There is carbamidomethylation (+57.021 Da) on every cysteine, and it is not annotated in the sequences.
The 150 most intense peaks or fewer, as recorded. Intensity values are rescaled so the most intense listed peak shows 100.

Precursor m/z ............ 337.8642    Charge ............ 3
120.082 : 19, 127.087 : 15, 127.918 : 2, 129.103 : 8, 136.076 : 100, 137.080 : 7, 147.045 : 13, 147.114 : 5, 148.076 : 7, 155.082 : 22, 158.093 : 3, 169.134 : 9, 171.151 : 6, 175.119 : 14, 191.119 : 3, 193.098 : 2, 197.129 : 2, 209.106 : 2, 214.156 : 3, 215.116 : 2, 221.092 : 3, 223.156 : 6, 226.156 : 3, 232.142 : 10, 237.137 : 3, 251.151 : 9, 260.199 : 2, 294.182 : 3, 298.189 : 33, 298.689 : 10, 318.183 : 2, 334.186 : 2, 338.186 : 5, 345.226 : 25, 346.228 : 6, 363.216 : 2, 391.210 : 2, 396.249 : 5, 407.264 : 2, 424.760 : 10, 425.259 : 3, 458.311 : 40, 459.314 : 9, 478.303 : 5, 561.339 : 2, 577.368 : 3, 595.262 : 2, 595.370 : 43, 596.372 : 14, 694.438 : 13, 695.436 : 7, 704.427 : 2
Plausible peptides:
- YGPVHLLGR - 99%
Modified residues: none
Elemental formula: C47H74N14O11
Monoisotopic mass: 1010.5661 Da
Error: +4.6 ppm
Intensity explained: 81%
Bond coverage: 8 of 8
Observed mass: 1010.571 Da
Ions assigned:
internal-GP-CO	127.087
imm(Y)	136.076
imm(Y) isotope	137.080
internal-GP	155.082
y1-NH3	158.093
internal-PV-CO	169.134
y1	175.119
a2	193.098
internal-PV	197.129
y2-NH3	215.116
b2	221.092
internal-HL-CO	223.156
y2	232.142
internal-VH	237.137
internal-HL	251.151
y5^2	298.189
y5^2 isotope	298.689
b6^2	334.186
y3	345.226
y3 isotope	346.228
internal-GPVH	391.210
y7^2	396.249
y8^2	424.760
y8^2 isotope	425.259
y4	458.311
y4 isotope	459.314
y5	595.370
y5 isotope	596.372
y6	694.438
y6 isotope	695.436

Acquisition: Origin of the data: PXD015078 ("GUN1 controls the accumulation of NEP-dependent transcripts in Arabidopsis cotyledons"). This sample is of Arabidopsis thaliana origin. Soluble proteins from ground 6 DAS seedlings in HEPES buffer, short SDS-PAGE, in-gel trypsin digestion; nanoLC on a 40 cm C18 column, 60 min gradient, Q Exactive HF DDA (top 30). The sample: strain: Col-0; genotype: wild type; material: seedlings (cotyledons); treatment: lincomycin; time: 6 days after sowing; extract: soluble protein fraction. Peptides were produced with trypsin as the protease.